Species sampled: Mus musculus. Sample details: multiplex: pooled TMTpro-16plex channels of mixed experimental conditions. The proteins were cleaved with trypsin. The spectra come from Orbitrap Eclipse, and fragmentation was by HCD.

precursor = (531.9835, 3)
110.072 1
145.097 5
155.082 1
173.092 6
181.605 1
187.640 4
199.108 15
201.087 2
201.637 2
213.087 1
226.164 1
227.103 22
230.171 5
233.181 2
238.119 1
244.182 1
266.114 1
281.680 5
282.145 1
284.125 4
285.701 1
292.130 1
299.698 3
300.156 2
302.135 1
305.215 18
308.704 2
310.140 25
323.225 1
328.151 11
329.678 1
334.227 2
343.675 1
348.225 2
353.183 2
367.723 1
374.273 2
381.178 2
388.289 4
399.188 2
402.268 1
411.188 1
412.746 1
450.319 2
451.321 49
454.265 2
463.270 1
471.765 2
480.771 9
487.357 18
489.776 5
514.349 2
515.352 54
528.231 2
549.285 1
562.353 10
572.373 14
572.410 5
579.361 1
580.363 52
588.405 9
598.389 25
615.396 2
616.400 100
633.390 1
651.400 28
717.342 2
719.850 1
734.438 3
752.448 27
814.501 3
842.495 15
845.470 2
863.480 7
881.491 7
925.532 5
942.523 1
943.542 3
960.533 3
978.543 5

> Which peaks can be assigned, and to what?
145.097: TA-CO internal, 155.082: TA-H2O internal, 173.092: TA internal, 199.108: TP internal, 201.087: AE internal, 226.164: y1²⁺, 227.103: PE internal, 281.680: y2-H2O²⁺, 284.125: ETA-H2O internal, 302.135: ETA internal, 305.215: tag ion, 310.140: TPE-H2O internal, 328.151: TPE internal, 367.723: y4-H2O²⁺, 374.273: a1, 399.188: PETA internal, 402.268: b1, 451.321: y1, 480.771: y6-H2O²⁺, 487.357: a2, 489.776: y6²⁺, 515.352: b2, 528.231: PETAE internal, 562.353: y2-H2O, 580.363: y2, 588.405: a3, 598.389: b3-H2O, 616.400: b3, 633.390: y3-H2O, 651.400: y3, 734.438: y4-H2O, 752.448: y4, 814.501: a5, 842.495: b5, 863.480: y5-H2O, 881.491: y5, 925.532: b6-H2O, 943.542: b6, 960.533: y6-H2O, 978.543: y6

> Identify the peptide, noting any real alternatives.
(+304.21)-PITPETAEK(+304.21) 0.99